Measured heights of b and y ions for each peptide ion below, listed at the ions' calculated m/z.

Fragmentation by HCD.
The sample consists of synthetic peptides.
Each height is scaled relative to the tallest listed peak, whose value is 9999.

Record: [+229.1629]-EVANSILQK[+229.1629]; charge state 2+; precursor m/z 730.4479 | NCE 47
{359.213, 9999} (b1)
{376.276, 2700} (y1)
{458.281, 3601} (b2)
{504.334, 1700} (y2)
{529.318, 2400} (b3)
{617.418, 1200} (y3)
{643.361, 2900} (b4)
{730.393, 2500} (b5)
{817.534, 200} (y5)
{843.477, 500} (b6)
{931.577, 100} (y6)
{956.561, 200} (b7)
{1002.615, 100} (y7)

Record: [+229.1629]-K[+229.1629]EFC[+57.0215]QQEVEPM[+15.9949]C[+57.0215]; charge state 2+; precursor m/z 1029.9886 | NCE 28
{179.048, 200} (y1)
{326.084, 1200} (y2)
{423.137, 9999} (y3)
{552.179, 500} (y4)
{587.428, 200} (b1)
{640.347, 300} (b6^2)
{704.868, 1200} (b7^2)
{716.471, 200} (b2)
{754.403, 1600} (b8^2)
{818.924, 4899} (b9^2)
{863.539, 200} (b3)
{867.450, 500} (b10^2)
{940.968, 700} (b11^2)
{1023.570, 100} (b4)
{1151.628, 200} (b5)
{1279.687, 200} (b6)
{1408.729, 500} (b7)
{1507.798, 700} (b8)
{1636.840, 1899} (b9)

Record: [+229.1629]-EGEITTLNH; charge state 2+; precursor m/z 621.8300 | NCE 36
{156.077, 9999} (y1)
{270.120, 3300} (y2)
{359.213, 1400} (b1)
{383.204, 1200} (y3)
{416.234, 400} (b2)
{484.251, 400} (y4)
{545.277, 8700} (b3)
{585.299, 200} (y5)
{658.361, 5200} (b4)
{759.409, 4599} (b5)
{860.456, 5698} (b6)
{973.540, 1600} (b7)
{1087.583, 2500} (b8)

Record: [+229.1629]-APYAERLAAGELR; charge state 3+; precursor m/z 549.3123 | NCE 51
{175.119, 9999} (y1)
{288.203, 7997} (y2)
{301.207, 9501} (b1)
{398.260, 1400} (b2)
{443.267, 200} (y8^2)
{459.256, 900} (b6^2)
{474.267, 900} (y4)
{507.788, 100} (y9^2)
{515.798, 200} (b7^2)
{543.307, 100} (y10^2)
{545.304, 1400} (y5)
{551.316, 300} (b8^2)
{561.323, 3601} (b3)
{586.835, 200} (b9^2)
{615.346, 300} (b10^2)
{616.341, 2199} (y6)
{632.361, 1999} (b4)
{673.365, 200} (y12^2)
{729.425, 1200} (y7)
{761.403, 600} (b5)

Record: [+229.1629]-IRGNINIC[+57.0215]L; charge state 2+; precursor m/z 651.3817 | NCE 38
{132.102, 300} (y1)
{292.133, 4099} (y2)
{335.714, 700} (b4^2)
{343.254, 300} (b1)
{392.256, 500} (b5^2)
{405.217, 200} (y3)
{449.277, 9999} (b6^2)
{499.355, 200} (b2)
{505.819, 2500} (b7^2)
{585.834, 1800} (b8^2)
{670.420, 400} (b4)
{783.504, 500} (b5)
{897.547, 3100} (b6)
{959.509, 100} (y8)
{1010.631, 700} (b7)

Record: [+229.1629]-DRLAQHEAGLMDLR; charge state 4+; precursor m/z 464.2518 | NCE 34
{175.119, 1600} (y1)
{251.153, 300} (b2^2)
{288.203, 9999} (y2)
{317.517, 1100} (b6^3)
{343.213, 200} (b4^2)
{345.197, 400} (b1)
{360.531, 3000} (b7^3)
{384.210, 1400} (b8^3)
{403.230, 3401} (y3)
{407.243, 3999} (b5^2)
{475.772, 8798} (b6^2)
{534.270, 2900} (y4)
{540.293, 3100} (b7^2)
{575.812, 1999} (b8^2)
{604.323, 7499} (b9^2)
{647.354, 1200} (y5)
{660.865, 1100} (b10^2)
{704.376, 2800} (y6)
{775.413, 1899} (y7)
{813.478, 1000} (b5)
{904.456, 300} (y8)

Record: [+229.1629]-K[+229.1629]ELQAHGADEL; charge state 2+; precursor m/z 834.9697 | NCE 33
{504.230, 100} (y5)
{514.829, 3300} (b5^2)
{583.358, 6401} (b6^2)
{587.428, 600} (b1)
{611.869, 5297} (b7^2)
{641.289, 2099} (y6)
{647.388, 3501} (b8^2)
{704.901, 9999} (b9^2)
{712.326, 700} (y7)
{716.471, 800} (b2)
{769.422, 5097} (b10^2)
{829.555, 700} (b3)
{840.385, 200} (y8)
{953.469, 200} (y9)
{957.613, 1700} (b4)
{1028.651, 1800} (b5)
{1082.511, 100} (y10)
{1165.709, 300} (b6)

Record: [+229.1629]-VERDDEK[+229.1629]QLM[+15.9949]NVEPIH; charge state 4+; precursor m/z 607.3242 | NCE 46
{156.077, 9999} (y1)
{269.161, 500} (y2)
{307.695, 100} (b3^2)
{329.239, 300} (b1)
{365.208, 500} (b4^2)
{366.214, 600} (y3)
{422.722, 1600} (b5^2)
{444.250, 400} (b7^3)
{458.281, 400} (b2)
{486.937, 1200} (b8^3)
{524.631, 900} (b9^3)
{573.643, 400} (b10^3)
{611.657, 400} (b11^3)
{665.872, 200} (b7^2)
{729.409, 200} (b4)
{729.901, 300} (b8^2)
{786.443, 200} (b9^2)
{844.436, 400} (b5)
{973.479, 100} (b6)

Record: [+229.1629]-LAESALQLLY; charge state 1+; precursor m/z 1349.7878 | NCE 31
{343.254, 900} (b1)
{414.291, 900} (b2)
{543.334, 1999} (b3)
{630.366, 2300} (b4)
{701.403, 4899} (b5)
{814.487, 5600} (b6)
{942.546, 9999} (b7)
{1055.630, 6601} (b8)
{1168.714, 3100} (b9)

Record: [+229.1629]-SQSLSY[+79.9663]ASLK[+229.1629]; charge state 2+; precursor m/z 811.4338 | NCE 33
{317.202, 3899} (b1)
{376.276, 9999} (y1)
{445.261, 5698} (b2)
{489.360, 2800} (y2)
{532.293, 3899} (b3)
{576.392, 3300} (y3)
{645.377, 4599} (b4)
{647.429, 2500} (y4)
{732.409, 2700} (b5)
{890.459, 1700} (y5)
{975.439, 1100} (b6)
{977.491, 4199} (y6)
{1046.476, 1800} (b7)
{1090.575, 1800} (y7)
{1133.508, 900} (b8)
{1177.607, 3200} (y8)
{1246.592, 1300} (b9)

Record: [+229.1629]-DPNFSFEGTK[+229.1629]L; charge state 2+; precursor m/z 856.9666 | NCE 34
{345.197, 9999} (b1)
{442.250, 200} (b2)
{489.360, 1100} (y2)
{556.293, 900} (b3)
{590.407, 500} (y3)
{647.429, 1999} (y4)
{684.872, 200} (y10^2)
{703.361, 700} (b4)
{776.472, 800} (y5)
{790.393, 600} (b5)
{791.419, 700} (b10^2)
{923.540, 600} (y6)
{937.462, 300} (b6)
{1010.572, 900} (y7)
{1066.504, 500} (b7)
{1123.526, 200} (b8)
{1157.640, 400} (y8)
{1224.573, 200} (b9)
{1271.683, 200} (y9)
{1368.736, 1899} (y10)

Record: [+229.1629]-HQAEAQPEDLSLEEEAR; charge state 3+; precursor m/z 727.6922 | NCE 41
{175.119, 4099} (y1)
{184.118, 500} (b1^2)
{246.156, 4899} (y2)
{248.147, 9101} (b2^2)
{283.666, 6601} (b3^2)
{348.187, 7499} (b4^2)
{367.229, 9701} (b1)
{375.199, 2900} (y3)
{383.706, 2800} (b5^2)
{447.735, 400} (b6^2)
{495.288, 7699} (b2)
{504.241, 2800} (y4)
{566.325, 5297} (b3)
{633.284, 2300} (y5)
{695.367, 9999} (b4)
{746.368, 2600} (y6)
{766.405, 5800} (b5)
{833.400, 5297} (y7)
{894.463, 3601} (b6)
{946.484, 4599} (y8)
{1061.511, 3300} (y9)
{1190.554, 1500} (y10)
{1235.585, 200} (b9)
{1287.606, 4099} (y11)

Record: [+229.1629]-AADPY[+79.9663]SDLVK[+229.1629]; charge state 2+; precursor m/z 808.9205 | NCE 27
{301.207, 700} (b1)
{372.244, 1000} (b2)
{376.276, 1600} (y1)
{475.344, 300} (y2)
{487.271, 9999} (b3)
{565.788, 100} (y7^2)
{588.428, 1300} (y3)
{1029.413, 500} (b7)
{1130.570, 2900} (y7)
{1241.565, 300} (b9)
{1245.597, 200} (y8)
{1316.634, 200} (y9)